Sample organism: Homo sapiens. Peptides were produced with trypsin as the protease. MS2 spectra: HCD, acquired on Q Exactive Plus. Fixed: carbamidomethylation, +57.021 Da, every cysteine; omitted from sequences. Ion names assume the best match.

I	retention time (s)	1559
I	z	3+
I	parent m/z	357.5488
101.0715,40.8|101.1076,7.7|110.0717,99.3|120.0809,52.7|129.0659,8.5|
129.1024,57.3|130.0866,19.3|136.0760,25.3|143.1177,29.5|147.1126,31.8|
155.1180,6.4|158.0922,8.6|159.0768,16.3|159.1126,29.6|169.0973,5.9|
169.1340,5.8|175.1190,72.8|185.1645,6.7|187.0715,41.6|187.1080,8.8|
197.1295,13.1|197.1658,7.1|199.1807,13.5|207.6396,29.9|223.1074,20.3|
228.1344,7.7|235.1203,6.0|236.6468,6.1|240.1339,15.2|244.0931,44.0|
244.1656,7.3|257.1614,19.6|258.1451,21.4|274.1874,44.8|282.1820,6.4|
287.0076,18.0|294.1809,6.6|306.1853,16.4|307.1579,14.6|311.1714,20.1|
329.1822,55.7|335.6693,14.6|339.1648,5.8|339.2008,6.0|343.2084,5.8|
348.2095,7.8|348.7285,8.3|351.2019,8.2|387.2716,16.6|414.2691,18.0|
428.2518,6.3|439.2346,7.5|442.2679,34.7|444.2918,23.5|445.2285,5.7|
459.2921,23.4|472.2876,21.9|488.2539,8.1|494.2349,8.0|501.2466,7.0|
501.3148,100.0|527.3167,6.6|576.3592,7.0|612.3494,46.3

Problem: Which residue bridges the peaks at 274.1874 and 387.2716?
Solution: Observed difference: 113.0842. Matching residue: leucine or isoleucine (L/I). Residue mass: 113.0841.

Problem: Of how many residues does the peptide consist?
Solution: Number of residues: 10.

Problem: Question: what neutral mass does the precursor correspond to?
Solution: (m/z − 1.00728) × 3 = 1069.625 Da.

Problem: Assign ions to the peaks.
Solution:
m/z 175.1190: y1 +R
m/z 274.1874: y2 +V
m/z 387.2716: y3 +I
m/z 444.2918: y4 +G
m/z 501.3148: y5 +G
m/z 258.1451: b2 +KE
m/z 329.1822: b3 +A
m/z 442.2679: b4 +I
m/z 158.0922: y1-17
m/z 257.1614: y2-17
m/z 612.3494: y6-17
m/z 240.1339: b2-18
m/z 311.1714: b3-18
m/z 101.1076: a1
m/z 414.2691: a4
m/z 228.1344: int(GGI)
m/z 101.0715: Q immonium

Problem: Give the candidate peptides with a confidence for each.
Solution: KEAIQGGIVR
Chance of being right: 0.99
Not ruled out: none found

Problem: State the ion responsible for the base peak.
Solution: Peak at m/z 501.3148, assigned y5: the last 5 residues (GGIVR), charge 1+.